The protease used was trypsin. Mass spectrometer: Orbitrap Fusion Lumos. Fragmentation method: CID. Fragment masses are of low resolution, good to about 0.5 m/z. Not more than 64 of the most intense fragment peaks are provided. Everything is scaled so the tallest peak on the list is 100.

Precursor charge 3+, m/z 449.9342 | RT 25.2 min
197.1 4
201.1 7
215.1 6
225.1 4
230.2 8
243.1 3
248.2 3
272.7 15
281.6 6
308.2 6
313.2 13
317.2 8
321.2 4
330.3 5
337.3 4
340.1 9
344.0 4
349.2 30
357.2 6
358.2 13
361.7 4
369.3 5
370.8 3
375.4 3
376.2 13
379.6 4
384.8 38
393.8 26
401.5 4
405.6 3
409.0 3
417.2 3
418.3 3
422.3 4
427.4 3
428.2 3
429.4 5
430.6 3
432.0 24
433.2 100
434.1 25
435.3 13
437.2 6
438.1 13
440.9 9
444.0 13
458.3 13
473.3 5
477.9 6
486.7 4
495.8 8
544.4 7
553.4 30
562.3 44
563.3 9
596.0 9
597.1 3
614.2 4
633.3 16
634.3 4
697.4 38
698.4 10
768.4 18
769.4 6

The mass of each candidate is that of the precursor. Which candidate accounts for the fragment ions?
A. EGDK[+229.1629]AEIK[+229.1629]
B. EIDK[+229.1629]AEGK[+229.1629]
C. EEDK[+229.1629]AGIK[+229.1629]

Pick B, EIDK[+229.1629]AEGK[+229.1629].

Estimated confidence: near certain, 99%
Peak annotations: a2 (215.1); b2-H2O (225.1); b2 (243.1); y4++ (317.2); b3-H2O (340.1); b4-H2O++ (349.2); y1 (376.2); b5-H2O++ (384.8); b5++ (393.8); y2 (433.2); y2 13C (434.1); parent-H2O+++ (444.0); b6++ (458.3); y5++ (495.8); y6++ (553.4); y3 (562.3); y3 13C (563.3); y4 (633.3); y4 13C (634.3); b4-H2O (697.4); b4-H2O 13C (698.4); b5-H2O (768.4); b5-H2O 13C (769.4)